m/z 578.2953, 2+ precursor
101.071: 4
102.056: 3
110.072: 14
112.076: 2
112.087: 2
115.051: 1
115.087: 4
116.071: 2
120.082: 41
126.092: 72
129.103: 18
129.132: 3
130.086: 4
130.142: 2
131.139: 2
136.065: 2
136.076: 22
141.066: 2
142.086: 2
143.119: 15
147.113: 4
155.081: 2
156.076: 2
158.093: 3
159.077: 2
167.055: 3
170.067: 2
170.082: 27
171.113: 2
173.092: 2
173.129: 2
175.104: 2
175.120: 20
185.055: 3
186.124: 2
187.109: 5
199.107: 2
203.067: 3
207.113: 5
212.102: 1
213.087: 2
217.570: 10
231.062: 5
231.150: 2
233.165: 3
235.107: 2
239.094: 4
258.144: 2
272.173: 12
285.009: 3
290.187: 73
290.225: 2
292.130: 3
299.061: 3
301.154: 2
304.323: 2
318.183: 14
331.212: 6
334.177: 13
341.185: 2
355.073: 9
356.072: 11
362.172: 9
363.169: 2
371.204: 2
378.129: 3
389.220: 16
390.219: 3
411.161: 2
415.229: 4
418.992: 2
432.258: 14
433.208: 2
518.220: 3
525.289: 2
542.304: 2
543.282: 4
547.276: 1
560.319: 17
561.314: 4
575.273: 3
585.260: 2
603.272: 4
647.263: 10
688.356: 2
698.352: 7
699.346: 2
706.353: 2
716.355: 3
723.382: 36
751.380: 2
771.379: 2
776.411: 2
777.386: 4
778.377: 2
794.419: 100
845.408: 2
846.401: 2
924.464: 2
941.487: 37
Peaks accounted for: 101.071 Imm-Q; 112.087 Imm-R-NH3; 120.082 Imm-F; 136.076 Imm-Y; 141.066 int. TG-H2O; 158.093 y1-NH3; 159.077 int. TG; 175.120 y1; 187.109 a1; 207.113 int. AY-CO; 235.107 int. AY; 258.144 int. TGV; 292.130 int. YQ; 331.212 y3; 334.177 a2; 362.172 b2; 363.169 int. AYQ; 415.229 y4-NH3; 432.258 y4; 433.208 b3; 542.304 y5-H2O; 560.319 y5; 561.314 y5 isotope; 706.353 y6-NH3; 723.382 y6; 776.411 y7-H2O; 777.386 y7-NH3; 778.377 y7-NH3 isotope; 794.419 y7; 924.464 y8-NH3; 941.487 y8
Putative IDs:
1) K[+86.0004]FAYQTGVR (0.99)
Mods: malonylation on K1
Chemical formula: C52H78N14O16
Calculated mass: 1154.5720 Da
Precursor error: +3.5 ppm
Intensity explained: 46%
Bonds covered: 7 of 8
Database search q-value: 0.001
Measured neutral mass: 1154.576 Da
Stretches of unproven order: G7-V8

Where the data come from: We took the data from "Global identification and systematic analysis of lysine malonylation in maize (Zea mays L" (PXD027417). Material from Zea mays was analysed. The sample: strain: Qingnong-11; material: young leaves; time: four-leaf stage; setting: greenhouse, 25 °C; extract: anti-malonyllysine antibody enrichment of tryptic peptides. Proteins were cut into peptides with trypsin. MS/MS on Q Exactive Plus, fragmentation by HCD.